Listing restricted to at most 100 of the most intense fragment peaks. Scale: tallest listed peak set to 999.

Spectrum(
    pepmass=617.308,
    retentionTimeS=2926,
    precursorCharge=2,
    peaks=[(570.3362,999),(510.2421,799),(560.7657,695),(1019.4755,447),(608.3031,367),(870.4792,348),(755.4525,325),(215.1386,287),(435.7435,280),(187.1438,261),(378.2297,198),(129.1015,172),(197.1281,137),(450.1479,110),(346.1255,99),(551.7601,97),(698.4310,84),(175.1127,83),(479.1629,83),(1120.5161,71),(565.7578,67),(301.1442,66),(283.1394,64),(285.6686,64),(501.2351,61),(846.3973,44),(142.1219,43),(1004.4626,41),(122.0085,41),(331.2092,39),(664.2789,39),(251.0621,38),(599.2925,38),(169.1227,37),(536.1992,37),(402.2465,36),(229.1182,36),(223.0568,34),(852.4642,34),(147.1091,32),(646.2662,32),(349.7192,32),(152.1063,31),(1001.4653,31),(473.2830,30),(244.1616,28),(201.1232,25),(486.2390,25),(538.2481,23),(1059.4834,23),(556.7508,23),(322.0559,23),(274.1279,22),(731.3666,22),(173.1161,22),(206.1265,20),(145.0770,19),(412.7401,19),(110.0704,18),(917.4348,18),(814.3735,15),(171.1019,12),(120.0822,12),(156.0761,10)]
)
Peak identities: 331.2092 (y3 +GVR), 402.2465 (y4 +A), 473.2830 (y5 +A), 570.3362 (y6 +P), 285.6686 (y6++), 698.4310 (y7 +K), 349.7192 (y7++), 755.4525 (y8 +G), 378.2297 (y8++), 870.4792 (y9 +N(+0.98)), 435.7435 (y9++), 1019.4755 (y10 +C(+45.99)), 510.2421 (y10++), 1120.5161 (y11 +T), 560.7657 (y11++), 215.1386 (b2 +LT), 479.1629 (b4 +C(+45.99)N(+0.98)), 664.2789 (b6 +GK), 551.7601 (y11-H2O++), 197.1281 (b2-H2O), 346.1255 (b3-H2O), 646.2662 (b6-H2O), 187.1438 (a2), 608.3031 (p-H2O++), 450.1479 (C(+45.99)N(+0.98)GK internal)
Assignment: LTC(+45.99)N(+0.98)GKPAAGVR
How sure: 99%
Formula: C50H88N16O16S2
Calculated mass: 1232.6006 Da
Intensity explained: 81%
Bonds covered: 9 of 11
Source protein: Transthyretin-like family protein (HPBE_LOCUS10974, A0A183FSN3)
Protein positions: 31-42
Species: Heligmosomoides polygyrus
Observed mass: 1232.601 Da
Residues the ladder does not order: G10-R12

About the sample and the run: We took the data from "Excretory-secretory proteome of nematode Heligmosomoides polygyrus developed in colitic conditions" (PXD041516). Sample species: Heligmosomoides polygyrus bakeri. Sample conditions: material: excretory-secretory products; time: L4 stage (6 days post infection). The digestion used trypsin. Instrument | LTQ Orbitrap Elite.